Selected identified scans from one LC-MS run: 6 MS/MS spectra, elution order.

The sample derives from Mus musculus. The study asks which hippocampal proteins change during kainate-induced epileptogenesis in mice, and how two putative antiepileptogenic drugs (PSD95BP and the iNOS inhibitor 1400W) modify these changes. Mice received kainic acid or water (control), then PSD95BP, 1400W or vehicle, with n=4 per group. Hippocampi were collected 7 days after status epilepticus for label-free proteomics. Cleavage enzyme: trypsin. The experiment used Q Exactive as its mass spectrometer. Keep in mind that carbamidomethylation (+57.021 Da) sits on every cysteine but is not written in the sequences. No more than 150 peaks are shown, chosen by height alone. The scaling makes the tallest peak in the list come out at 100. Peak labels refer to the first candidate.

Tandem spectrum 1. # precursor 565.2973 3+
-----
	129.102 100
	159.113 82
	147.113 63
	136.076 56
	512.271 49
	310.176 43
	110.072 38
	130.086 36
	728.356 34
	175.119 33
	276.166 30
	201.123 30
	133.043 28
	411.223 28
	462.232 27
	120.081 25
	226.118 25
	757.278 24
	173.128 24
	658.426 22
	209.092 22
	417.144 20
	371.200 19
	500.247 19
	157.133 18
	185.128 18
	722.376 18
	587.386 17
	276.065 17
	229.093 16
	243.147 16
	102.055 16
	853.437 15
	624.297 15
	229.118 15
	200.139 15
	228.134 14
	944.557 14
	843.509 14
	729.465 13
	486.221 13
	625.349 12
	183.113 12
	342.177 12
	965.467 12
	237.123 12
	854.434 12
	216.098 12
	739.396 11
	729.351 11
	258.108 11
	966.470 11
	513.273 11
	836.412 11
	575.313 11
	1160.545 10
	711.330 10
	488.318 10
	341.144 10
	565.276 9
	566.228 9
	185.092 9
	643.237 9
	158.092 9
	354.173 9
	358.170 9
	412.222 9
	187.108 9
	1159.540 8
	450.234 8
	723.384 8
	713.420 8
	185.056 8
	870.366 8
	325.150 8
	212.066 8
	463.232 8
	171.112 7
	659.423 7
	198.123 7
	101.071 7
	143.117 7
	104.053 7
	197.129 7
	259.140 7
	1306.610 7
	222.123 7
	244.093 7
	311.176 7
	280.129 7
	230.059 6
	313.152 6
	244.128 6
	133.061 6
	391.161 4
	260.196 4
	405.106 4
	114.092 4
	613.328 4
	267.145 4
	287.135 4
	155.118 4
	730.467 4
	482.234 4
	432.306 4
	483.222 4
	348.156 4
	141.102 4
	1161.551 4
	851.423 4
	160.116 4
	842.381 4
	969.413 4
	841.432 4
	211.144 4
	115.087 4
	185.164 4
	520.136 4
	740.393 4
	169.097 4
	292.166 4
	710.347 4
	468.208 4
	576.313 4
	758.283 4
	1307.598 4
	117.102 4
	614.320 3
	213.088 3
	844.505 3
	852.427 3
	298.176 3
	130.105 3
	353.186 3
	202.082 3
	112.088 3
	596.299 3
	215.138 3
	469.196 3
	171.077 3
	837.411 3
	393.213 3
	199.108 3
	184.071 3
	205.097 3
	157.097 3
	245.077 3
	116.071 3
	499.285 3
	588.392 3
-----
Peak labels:
y1 147.113
y2 310.176
y3 411.223
y4 512.271
y5 625.349
y6 739.396
y7 853.437
b2 243.147
b3 371.200
b4 500.247
b5 613.328
b6 728.356
b7 841.432
y1-H2O 129.102
y1-NH3 130.086
y2-H2O 292.166
y3-H2O 393.213
y6-NH3 722.376
y7-NH3 836.412
b2-NH3 226.118
b3-H2O 353.186
b3-NH3 354.173
b4-H2O 482.234
b4-NH3 483.222
b5-NH3 596.299
b6-H2O 710.347
b6-NH3 711.330
int(INN) 342.177
int(QELD) 486.221
int(KQEL) 499.285
imm(Q) 101.071
imm(E) 102.055
imm(Y) 136.076
y1-H2O M+1 130.105
y2 M+1 311.176
y3 M+1 412.222
y4 M+1 513.273
y6-NH3 M+1 723.384
y6 M+1 740.393
y7-NH3 M+1 837.411
y7 M+1 854.434
Peptide: NKQELDINNITTYK
Posterior probability: 99%
From protein: Calbindin (Calb1, P12658)
Location: 222-235
Species: Mus musculus
Likely interfering peptide: ISVCDEDKFGHNEFIGETR (4+), giving y1 175.119, b2 201.123, y2 276.166, y4 462.232, y5 575.313, y7 851.423, y8 965.467, y10 1159.540, y11 1306.610

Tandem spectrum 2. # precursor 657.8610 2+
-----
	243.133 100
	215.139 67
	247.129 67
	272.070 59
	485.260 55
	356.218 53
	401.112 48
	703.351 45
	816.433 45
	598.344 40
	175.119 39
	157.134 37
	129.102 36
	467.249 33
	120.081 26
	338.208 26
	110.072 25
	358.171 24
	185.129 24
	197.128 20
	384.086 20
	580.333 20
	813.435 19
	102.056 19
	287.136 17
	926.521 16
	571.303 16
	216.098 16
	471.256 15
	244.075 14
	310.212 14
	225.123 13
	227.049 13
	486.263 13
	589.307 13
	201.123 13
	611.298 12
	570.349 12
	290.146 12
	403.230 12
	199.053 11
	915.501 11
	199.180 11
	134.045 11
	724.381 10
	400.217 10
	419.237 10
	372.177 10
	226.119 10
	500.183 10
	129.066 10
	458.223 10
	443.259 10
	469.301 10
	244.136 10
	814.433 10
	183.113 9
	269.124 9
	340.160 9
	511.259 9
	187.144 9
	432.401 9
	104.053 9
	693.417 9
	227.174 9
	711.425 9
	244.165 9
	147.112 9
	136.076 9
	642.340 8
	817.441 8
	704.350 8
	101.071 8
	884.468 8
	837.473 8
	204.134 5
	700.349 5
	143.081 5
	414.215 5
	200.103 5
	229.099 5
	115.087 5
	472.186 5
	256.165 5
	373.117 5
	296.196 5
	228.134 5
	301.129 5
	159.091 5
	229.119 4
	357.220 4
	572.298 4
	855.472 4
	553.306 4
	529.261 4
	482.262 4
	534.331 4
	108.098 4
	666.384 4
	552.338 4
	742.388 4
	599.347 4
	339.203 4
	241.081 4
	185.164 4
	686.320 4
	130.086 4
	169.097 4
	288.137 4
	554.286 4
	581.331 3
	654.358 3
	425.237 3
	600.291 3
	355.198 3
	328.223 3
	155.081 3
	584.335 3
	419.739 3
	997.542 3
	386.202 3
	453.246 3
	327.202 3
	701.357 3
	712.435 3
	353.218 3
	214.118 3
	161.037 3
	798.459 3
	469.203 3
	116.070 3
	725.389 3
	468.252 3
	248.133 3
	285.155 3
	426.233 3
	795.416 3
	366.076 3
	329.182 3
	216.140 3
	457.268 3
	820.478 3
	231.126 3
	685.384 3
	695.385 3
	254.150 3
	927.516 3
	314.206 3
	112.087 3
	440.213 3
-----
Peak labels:
y1 134.045
y2 247.129
b2 243.133
b3 356.218
b4 485.260
b5 598.344
b6 711.425
b7 798.459
b9 926.521
y2-H2O 229.119
b2-H2O 225.123
b3-H2O 338.208
b4-H2O 467.249
b5-H2O 580.333
b6-H2O 693.417
b8-H2O 837.473
a1 102.056
a2 215.139
a3 328.223
a4 457.268
a5 570.349
int(GAA) 200.103
int(AAA) 214.118
int(SGA) 216.098
int(AAL) 256.165
int(SGAA) 287.136
int(IIS-H2O) 296.196
int(IIS) 314.206
int(AAAL) 327.202
int(ISGA) 329.182
int(LIEI) 469.301
a2 M+1 216.140
b2 M+1 244.136
y2 M+1 248.133
int(SGAA) M+1 288.137
b3 M+1 357.220
b4-H2O M+1 468.252
b4 M+1 486.263
b5 M+1 599.347
b6 M+1 712.435
b9 M+1 927.516
Peptide: ELIEIISGAAALD
Posterior probability: 99%

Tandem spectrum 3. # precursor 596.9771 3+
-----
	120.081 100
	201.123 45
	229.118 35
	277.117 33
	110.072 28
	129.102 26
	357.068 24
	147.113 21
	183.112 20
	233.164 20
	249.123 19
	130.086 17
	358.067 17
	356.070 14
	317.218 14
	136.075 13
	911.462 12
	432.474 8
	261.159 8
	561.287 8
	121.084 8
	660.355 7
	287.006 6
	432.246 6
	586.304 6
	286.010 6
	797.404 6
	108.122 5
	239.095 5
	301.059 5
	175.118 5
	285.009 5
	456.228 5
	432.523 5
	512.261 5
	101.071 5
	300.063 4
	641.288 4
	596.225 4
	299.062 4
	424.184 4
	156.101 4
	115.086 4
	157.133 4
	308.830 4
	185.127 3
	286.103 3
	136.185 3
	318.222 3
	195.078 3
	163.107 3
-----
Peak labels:
y1 147.113
y3 317.218
y4 432.246
y5 561.287
y6 660.355
y7 797.404
y8 911.462
y8++ 456.228
y10++ 586.304
b2 229.118
y1-H2O 129.102
y1-NH3 130.086
a2 201.123
int(IF-CO) 233.164
int(FE-CO) 249.123
int(IF) 261.159
int(FE) 277.117
int(FEF) 424.184
int(FLNH) 512.261
imm(H) 110.072
imm(F) 120.081
imm(F) M+1 121.084
y3 M+1 318.222
Peptide: LDIFEFLNHVEDGLK
Posterior probability: 99%
From protein: Cullin-associated NEDD8-dissociated protein 1 (Cand1, Q6ZQ38)
Location: 1100-1114
Species: Mus musculus

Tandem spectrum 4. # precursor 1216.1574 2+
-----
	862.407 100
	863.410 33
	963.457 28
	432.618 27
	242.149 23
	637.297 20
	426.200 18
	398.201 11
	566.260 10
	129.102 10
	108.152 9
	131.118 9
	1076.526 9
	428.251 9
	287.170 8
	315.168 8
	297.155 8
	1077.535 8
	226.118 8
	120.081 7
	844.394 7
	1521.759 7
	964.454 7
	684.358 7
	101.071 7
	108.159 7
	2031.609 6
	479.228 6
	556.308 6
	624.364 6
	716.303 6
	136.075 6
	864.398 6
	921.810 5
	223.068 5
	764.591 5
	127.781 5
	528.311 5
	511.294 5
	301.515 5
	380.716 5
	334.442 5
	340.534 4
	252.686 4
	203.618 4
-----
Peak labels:
y4 479.228
y5 566.260
y6 637.297
y8 862.407
y9 963.457
y14 1521.759
b2 242.149
b6 556.308
y1-H2O 129.102
y8-H2O 844.394
b5-NH3 426.200
a6 528.311
int(PQ) 226.118
int(PQA) 297.155
int(GSGI) 315.168
int(TPQA) 398.201
imm(Q) 101.071
imm(F) 120.081
y8 M+1 863.410
y9 M+1 964.454
Peptide: IQGSGILQLFANLLTPQASCTAK
Posterior probability: 90%

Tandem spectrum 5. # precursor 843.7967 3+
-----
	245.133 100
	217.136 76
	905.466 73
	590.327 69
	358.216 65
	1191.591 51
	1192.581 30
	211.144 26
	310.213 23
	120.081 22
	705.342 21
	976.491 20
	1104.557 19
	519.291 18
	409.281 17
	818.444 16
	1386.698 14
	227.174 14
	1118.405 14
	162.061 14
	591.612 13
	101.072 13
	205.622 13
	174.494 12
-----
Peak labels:
y5 519.291
y6 590.327
y7 705.342
y8 818.444
y9 905.466
y10 976.491
y12 1104.557
y13 1191.591
b2 245.133
b3 358.216
y15-NH3 1386.698
a2 217.136
int(LP) 211.144
int(II) 227.174
int(PLV) 310.213
int(PLVV) 409.281
Peptide: MIILPLVVCSLVSGAASLDASSLGR
Posterior probability: 90%
From protein: Neutral amino acid transporter A (Slc1a4, O35874)
Location: 88-112
Species: Mus musculus

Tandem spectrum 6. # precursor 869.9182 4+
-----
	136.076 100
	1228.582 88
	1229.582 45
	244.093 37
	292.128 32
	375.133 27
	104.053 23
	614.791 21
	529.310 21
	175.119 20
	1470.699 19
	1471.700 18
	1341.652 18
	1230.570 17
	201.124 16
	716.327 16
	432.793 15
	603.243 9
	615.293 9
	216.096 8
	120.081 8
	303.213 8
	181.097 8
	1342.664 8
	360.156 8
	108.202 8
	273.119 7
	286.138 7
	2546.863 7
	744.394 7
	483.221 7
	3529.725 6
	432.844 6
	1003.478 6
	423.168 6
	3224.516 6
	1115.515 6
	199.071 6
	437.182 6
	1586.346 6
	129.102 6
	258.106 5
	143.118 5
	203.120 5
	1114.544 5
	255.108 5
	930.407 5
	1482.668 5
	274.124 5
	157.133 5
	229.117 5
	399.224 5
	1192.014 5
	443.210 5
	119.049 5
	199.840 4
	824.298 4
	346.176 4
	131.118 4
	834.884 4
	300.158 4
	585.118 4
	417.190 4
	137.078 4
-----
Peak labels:
y1 175.119
y2 303.213
y4 529.310
y6 744.394
y10 1228.582
y10++ 614.791
y11 1341.652
y12 1470.699
b2 244.093
b3 375.133
b5 603.243
b6 716.327
b8 930.407
b10 1114.544
a2 216.096
int(TV) 201.124
int(LD) 229.117
int(GNT-H2O) 255.108
int(GNT) 273.119
int(VDA) 286.138
int(YQ) 292.128
int(MLD) 360.156
int(IVDA) 399.224
int(YQM) 423.168
int(DIVD) 443.210
imm(M) 104.053
imm(Y) 136.076
imm(Y) M+1 137.078
y10++ M+1 615.293
y10 M+1 1229.582
y11 M+1 1342.664
y12 M+1 1471.700
Peptide: NEMLDIVDAIYQMVGNTVELPEEENTPEKR
Posterior probability: 90%
From protein: Neuronal calcium sensor 1 (Ncs1, Q8BNY6)
Location: 119-148
Species: Mus musculus